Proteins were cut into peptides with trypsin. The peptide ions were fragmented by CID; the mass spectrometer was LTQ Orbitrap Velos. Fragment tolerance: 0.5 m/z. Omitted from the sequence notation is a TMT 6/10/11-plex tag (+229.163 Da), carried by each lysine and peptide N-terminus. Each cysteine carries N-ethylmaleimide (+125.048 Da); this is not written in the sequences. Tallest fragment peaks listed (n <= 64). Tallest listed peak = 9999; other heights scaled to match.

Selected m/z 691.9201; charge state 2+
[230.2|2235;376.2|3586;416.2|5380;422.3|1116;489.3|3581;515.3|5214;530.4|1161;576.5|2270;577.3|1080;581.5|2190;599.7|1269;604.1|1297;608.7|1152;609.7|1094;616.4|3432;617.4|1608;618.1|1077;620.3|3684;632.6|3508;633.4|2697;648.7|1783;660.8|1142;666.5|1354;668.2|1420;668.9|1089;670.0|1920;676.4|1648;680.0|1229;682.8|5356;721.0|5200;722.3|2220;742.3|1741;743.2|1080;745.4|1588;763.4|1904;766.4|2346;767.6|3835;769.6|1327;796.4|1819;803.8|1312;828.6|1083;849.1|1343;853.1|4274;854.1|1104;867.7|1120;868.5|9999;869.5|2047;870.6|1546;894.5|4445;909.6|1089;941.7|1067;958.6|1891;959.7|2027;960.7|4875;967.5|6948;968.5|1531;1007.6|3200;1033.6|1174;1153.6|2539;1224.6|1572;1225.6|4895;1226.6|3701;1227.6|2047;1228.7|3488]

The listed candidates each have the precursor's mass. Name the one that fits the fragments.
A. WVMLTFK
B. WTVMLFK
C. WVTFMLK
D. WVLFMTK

Choose C, WVTFMLK.

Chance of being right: 99%
Ion assignments: y1+ 376.2, b1+ 416.2, y2+ 489.3, b2+ 515.3, b3+ 616.4, b3+ isotope 617.4, y3+ 620.3, prec-H2O++ 682.8, b4-H2O+ 745.4, b4+ 763.4, y4+ 767.6, y5+ 868.5, y5+ isotope 869.5, b5+ 894.5, y6+ 967.5, y6+ isotope 968.5, b6+ 1007.6